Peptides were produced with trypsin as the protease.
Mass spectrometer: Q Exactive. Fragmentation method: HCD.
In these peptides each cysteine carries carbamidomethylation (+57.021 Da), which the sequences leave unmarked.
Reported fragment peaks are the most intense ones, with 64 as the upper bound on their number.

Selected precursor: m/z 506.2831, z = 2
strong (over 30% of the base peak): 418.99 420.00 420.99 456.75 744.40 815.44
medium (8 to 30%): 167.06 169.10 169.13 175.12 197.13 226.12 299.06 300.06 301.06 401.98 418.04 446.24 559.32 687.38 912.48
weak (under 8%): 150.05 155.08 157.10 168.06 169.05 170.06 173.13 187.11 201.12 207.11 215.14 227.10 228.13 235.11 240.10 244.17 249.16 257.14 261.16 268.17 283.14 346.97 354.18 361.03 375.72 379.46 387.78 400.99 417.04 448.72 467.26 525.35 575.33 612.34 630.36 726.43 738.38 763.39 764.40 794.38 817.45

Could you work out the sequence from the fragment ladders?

With m/z 506.2831 and charge 2+, the precursor has a neutral mass of 1010.552 Da.

We read the y series from the C-terminus, starting from water plus a proton (19.018):
y1 175.12: +156.10 = R
y ion 446.24: +271.12 = a gap, perhaps D + R
y ion 559.32: +113.08 = L/I
y ion 630.36: +71.04 = A
y ion 687.38: +57.02 = G
y ion 744.40: +57.02 = G
y ion 815.44: +71.04 = A
y ion 912.48: +97.04 = P
Interval from the last y ion to the full peptide (MH+): 99.08 = V

b series, reading in from the N-terminus, initial value a proton (1.007):
b2 197.13: +196.12 = a gap, perhaps P + V
b3 268.17: +71.04 = A

So far the sequence reads VPAGGAL[gap 271.12]R, with masses in place of the unread parts. L = Leu or Ile.

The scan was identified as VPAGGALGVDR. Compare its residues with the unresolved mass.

271.12 Da is GVD, whose residues add up to 271.117.
Whole peptide: calculated 1010.551 Da, measured 1010.552.

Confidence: almost certain
Annotation: 157.10 = int. GV | 169.10 = int. PA | 169.13 = a(2) | 175.12 = y(1) | 197.13 = b(2) | 226.12 = int. PAG | 268.17 = b(3) | 283.14 = int. PAGG | 354.18 = int. PAGGA | 446.24 = y(4) | 456.75 = y(10)(2+) | 467.26 = int. PAGGAL | 559.32 = y(5) | 630.36 = y(6) | 687.38 = y(7) | 744.40 = y(8) | 815.44 = y(9) | 912.48 = y(10)